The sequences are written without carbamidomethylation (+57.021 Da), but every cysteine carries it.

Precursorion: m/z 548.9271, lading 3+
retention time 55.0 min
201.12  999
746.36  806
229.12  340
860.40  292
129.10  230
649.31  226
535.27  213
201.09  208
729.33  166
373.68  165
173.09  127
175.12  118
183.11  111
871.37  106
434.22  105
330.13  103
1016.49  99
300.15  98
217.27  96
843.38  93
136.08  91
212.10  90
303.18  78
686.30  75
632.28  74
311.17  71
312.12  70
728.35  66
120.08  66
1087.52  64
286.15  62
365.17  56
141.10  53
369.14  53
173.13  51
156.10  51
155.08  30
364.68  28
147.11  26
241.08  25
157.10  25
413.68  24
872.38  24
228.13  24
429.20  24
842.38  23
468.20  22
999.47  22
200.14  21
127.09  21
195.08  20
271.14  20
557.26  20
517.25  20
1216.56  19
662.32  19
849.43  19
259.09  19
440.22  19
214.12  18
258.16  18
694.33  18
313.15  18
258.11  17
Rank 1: DLAEEAGVNPNTMQR
Chance of being right: 99%
Molecular formula: C66H109N21O26S
Theoretical neutral mass: 1643.7573 Da
Mass error: +1.3 ppm
Share of listed intensity explained: 79%
Precursor neutral mass: 1643.759 Da
Residues whose order the peaks leave open: D1-L2
Fragment matches:
mz,ion
129.10,internal GV-CO
157.10,internal GV
175.12,y1
201.12,a2
212.10,internal NP
214.12,internal VN
228.13,internal AGV
229.12,b2
241.08,internal EE-H2O
258.11,internal EAG
259.09,internal EE
271.14,internal GVN
286.15,y2-NH3
300.15,b3
303.18,y2
311.17,internal VNP
312.12,internal AEE-H2O
330.13,internal AEE
364.68,y6-H2O 2+
365.17,y6-NH3 2+
373.68,y6 2+
429.20,b4
434.22,y3
517.25,y4-H2O
535.27,y4
632.28,y5-NH3
649.31,y5
686.30,b7
728.35,y6-H2O
729.33,y6-NH3
746.36,y6
842.38,y7-H2O
843.38,y7-NH3
860.40,y7
999.47,y9-NH3
1016.49,y9
1087.52,y10
1216.56,y11

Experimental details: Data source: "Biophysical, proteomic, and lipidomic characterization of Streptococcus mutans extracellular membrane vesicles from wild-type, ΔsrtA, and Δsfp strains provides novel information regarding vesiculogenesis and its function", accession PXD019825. Taxon: Streptococcus mutans serotype C. Sample conditions: material: cytoplasmic membrane; medium: Terleckyj defined medium; genotype: srtA deletion. Protease used: trypsin. The data come from Q Exactive HF.